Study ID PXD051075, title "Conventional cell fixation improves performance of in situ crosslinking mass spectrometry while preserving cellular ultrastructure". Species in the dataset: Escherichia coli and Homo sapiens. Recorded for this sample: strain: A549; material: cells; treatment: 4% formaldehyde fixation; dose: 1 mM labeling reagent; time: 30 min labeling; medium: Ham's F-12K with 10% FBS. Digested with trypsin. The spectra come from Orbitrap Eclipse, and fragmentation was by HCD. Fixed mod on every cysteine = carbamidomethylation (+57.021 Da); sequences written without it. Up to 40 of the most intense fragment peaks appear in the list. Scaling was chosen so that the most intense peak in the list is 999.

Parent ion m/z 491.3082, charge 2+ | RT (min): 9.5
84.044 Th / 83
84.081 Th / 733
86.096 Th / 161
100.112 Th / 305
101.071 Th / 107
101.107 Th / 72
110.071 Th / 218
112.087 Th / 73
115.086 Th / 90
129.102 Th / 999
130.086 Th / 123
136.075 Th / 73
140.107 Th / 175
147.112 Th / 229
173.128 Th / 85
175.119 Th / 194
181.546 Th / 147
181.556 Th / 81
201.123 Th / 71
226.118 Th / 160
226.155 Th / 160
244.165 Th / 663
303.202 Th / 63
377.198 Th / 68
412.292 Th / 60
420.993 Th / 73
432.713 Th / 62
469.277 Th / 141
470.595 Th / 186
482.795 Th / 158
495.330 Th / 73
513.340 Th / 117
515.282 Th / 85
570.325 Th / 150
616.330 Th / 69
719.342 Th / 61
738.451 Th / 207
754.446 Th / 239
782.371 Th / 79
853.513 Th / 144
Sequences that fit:
1. KVK[Propionyl]TPQPK (fairly confident)
Molecular formula: C45H80N12O12
Calculated monoisotopic mass: 980.6019 Da
Error: -0.0 ppm
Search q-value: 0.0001
Protein match: Histone H1.3 (H1-3, P16402)
Location: 177-184
Species: Homo sapiens
Observed mass: 980.602 Da
Residues the ladder does not order: P5-Q6
Annotation: 84.04 = imm. Q-17; 84.08 = imm. K-17; 101.07 = imm. Q; 101.11 = a1; 129.10 = y1-18; 130.09 = y1-17; 147.11 = y1; 226.16 = y2-18; 244.17 = y2; 412.29 = b3; 469.28 = y4; 482.80 = p-17(2+); 495.33 = b4-18; 513.34 = b4; 570.33 = y5; 738.45 = b6; 754.45 = y6; 853.51 = y7